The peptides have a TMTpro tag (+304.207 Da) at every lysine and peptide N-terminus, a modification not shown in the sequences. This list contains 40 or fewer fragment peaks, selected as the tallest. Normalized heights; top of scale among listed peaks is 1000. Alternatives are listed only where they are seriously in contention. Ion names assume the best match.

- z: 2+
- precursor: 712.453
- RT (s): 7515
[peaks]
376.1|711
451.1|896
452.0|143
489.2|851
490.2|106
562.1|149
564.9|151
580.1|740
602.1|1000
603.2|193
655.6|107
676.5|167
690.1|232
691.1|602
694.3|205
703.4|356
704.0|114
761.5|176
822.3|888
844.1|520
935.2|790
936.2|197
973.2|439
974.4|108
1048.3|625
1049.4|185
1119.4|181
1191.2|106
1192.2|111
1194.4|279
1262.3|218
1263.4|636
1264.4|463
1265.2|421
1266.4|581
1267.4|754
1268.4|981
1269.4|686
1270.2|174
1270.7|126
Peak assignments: 451.1 -> y1 +K | 580.1 -> y2 +E | 822.3 -> y4 +LE | 935.2 -> y5 +L | 1048.3 -> y6 +I | 376.1 -> b1 +A | 489.2 -> b2 +I | 602.1 -> b3 +L | 844.1 -> b5 +LE | 973.2 -> b6 +E | 562.1 -> y2-H2O | 703.4 -> prec-H2O²⁺ | 452.0 -> y1 M+1 | 490.2 -> b2 M+1 | 603.2 -> b3 M+1 | 936.2 -> y5 M+1 | 974.4 -> b6 M+1 | 1049.4 -> y6 M+1
Putative peptide: AILLEEK - probable, 90%
Calculated mass: 1422.8943 Da; Share of listed intensity explained: 54%

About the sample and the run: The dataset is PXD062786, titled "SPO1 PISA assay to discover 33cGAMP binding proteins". Origin (species): Bacillus phage SPO1. The study asks which proteins in Bacillus phage SPO1-infected cell lysate bind the bacterial immune signal 3′3′-cGAMP, as part of discovering the anti-CBASS protein Acb4. Lysates were incubated with buffer, 3′3′-cGAMP or 3′3′-cGG, heated across a temperature gradient, and the soluble proteins were compared by TMT-multiplexed proteome integral solubility alteration (PISA) proteomics. Cleavage enzyme: trypsin. Instrument: Orbitrap Eclipse, CID. Fragment tolerance: 0.5 m/z.